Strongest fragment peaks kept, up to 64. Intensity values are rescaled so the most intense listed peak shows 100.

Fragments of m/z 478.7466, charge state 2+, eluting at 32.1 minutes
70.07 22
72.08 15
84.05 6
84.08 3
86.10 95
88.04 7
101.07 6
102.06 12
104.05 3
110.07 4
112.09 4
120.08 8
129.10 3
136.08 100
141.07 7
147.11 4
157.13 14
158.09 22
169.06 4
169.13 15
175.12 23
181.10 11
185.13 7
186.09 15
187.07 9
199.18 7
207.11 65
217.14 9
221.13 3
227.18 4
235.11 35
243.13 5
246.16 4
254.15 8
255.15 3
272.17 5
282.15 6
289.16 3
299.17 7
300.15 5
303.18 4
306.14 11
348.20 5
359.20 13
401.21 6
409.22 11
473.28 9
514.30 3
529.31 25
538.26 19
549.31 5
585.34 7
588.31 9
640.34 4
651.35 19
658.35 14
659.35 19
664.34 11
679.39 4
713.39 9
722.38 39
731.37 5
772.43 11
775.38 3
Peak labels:
mz,ion
175.12,y1 +R
246.16,y2 +A
409.22,y3 +Y
538.26,y4 +E
651.35,y5 +I
722.38,y6 +A
235.11,b2 +AY
306.14,b3 +A
158.09,y1-NH3
401.21,b4-H2O
207.11,a2
157.13,internal-AI-CO
185.13,internal-AI
243.13,internal-IE
84.05,imm(E-H2O)
86.10,imm(L/I)
102.06,imm(E)
112.09,imm(R-NH3)
136.08,imm(Y)
Sequences that fit: {"AYAIEYAR": "confident"}
Precursor error: +2.4 ppm; Share of listed intensity explained: 58%; Bonds covered: 6 of 7; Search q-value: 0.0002; Stretches of unproven order: A1-Y2

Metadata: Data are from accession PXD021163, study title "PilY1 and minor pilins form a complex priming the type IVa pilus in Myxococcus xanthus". The sample was taken from Myxococcus xanthus DK 1622. The digest was prepared with trypsin. The mass spectrometer used for acquisition was Q Exactive.